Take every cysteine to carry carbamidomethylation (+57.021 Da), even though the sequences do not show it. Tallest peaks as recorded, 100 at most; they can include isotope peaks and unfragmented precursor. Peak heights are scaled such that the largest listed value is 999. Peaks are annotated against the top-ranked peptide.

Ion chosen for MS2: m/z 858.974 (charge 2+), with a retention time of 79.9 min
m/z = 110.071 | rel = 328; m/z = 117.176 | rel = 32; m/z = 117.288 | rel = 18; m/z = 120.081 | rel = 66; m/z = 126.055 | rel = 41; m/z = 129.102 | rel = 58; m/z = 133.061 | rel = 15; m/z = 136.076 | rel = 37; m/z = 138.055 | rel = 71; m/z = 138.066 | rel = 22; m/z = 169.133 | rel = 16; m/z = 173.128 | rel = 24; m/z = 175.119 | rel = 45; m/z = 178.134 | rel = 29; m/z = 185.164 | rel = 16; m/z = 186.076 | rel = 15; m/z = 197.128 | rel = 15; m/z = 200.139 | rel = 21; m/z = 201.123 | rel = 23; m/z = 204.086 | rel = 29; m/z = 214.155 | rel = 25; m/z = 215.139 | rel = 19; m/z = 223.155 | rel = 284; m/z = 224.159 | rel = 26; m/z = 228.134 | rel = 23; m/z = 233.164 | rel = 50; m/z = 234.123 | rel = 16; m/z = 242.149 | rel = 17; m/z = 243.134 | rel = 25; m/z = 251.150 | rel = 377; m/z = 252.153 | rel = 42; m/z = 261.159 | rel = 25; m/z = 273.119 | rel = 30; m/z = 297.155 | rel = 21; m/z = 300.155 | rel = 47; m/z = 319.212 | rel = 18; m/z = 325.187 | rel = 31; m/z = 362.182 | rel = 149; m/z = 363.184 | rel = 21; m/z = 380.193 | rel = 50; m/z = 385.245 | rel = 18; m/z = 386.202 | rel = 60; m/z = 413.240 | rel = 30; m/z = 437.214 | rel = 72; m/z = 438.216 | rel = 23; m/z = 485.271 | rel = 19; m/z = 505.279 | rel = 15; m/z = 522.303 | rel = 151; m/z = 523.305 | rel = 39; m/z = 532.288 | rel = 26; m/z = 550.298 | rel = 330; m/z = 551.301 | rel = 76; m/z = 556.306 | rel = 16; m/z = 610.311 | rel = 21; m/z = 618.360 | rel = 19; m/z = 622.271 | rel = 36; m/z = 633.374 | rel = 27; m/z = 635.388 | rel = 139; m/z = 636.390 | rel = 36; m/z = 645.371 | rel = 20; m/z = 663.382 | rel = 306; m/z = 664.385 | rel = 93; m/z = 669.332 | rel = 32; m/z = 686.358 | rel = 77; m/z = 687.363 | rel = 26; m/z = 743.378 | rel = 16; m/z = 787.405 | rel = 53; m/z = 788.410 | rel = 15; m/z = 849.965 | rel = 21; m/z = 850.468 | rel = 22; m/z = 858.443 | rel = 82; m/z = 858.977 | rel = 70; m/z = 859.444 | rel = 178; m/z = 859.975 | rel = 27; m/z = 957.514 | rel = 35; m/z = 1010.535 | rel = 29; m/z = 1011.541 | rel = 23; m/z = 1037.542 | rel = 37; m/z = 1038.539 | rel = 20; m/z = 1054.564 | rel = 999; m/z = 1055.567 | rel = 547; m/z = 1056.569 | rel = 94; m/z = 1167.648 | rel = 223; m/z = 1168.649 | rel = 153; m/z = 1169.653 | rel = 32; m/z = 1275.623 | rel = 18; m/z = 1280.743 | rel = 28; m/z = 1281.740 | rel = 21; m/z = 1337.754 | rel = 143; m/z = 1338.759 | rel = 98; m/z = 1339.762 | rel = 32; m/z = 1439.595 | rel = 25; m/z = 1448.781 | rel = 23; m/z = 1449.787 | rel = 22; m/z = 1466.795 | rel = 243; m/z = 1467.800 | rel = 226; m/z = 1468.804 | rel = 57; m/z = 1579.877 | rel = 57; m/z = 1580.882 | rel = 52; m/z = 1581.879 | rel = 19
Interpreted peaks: 110.071 [immonium H] | 169.133 [internal-PV-CO] | 175.119 [y1] | 197.128 [internal-PV] | 215.139 [internal-LE-CO] | 223.155 [a2] | 224.159 [a2 isotope] | 243.134 [internal-LE] | 251.150 [b2] | 252.153 [b2 isotope] | 300.155 [internal-LEG] | 362.182 [b3-H2O] | 363.184 [b3-H2O isotope] | 380.193 [b3] | 413.240 [internal-LEGL] | 437.214 [b4] | 438.216 [b4 isotope] | 522.303 [a5] | 523.305 [a5 isotope] | 532.288 [b5-H2O] | 550.298 [b5] | 551.301 [b5 isotope] | 635.388 [a6] | 636.390 [a6 isotope] | 645.371 [b6-H2O] | 663.382 [b6] | 664.385 [b6 isotope] | 669.332 [y7-NH3] | 686.358 [y7] | 687.363 [y7 isotope] | 787.405 [y8] | 788.410 [y8 isotope] | 849.965 [precursor-H2O++] | 850.468 [precursor-H2O++ isotope] | 858.977 [precursor++] | 957.514 [y10] | 1037.542 [y11-NH3] | 1038.539 [y11-NH3 isotope] | 1054.564 [y11] | 1055.567 [y11 isotope] | 1056.569 [y11 2nd isotope] | 1167.648 [y12] | 1168.649 [y12 isotope] | 1169.653 [y12 2nd isotope] | 1280.743 [y13] | 1281.740 [y13 isotope] | 1337.754 [y14] | 1338.759 [y14 isotope] | 1339.762 [y14 2nd isotope] | 1448.781 [y15-H2O] | 1449.787 [y15-H2O isotope] | 1466.795 [y15] | 1467.800 [y15 isotope] | 1468.804 [y15 2nd isotope] | 1579.877 [y16] | 1580.882 [y16 isotope] | 1581.879 [y16 2nd isotope]
Assignment: HLEGLLPVATPTAGGQR [firm]
Modified residues: none | Formula: C75H125N23O23 | Monoisotopic mass: 1715.9319 Da | Backbone bonds with an ion: 10 of 16 | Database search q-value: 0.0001 | Source protein: Solute carrier family 38 member 3 (SLC38A3, A0AAA9SJW7) | Organism: Bos taurus | Precursor neutral mass: 1715.933 Da | Order taken from the database: V8-A9, P11-Q16

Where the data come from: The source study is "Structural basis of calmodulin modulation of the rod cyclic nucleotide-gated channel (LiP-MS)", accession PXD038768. The sample was prepared from Bos taurus. Sample details: material: rod outer segment membranes. The enzyme used for digestion was trypsin. The spectra come from Orbitrap Exploris 480, and fragmentation was by HCD.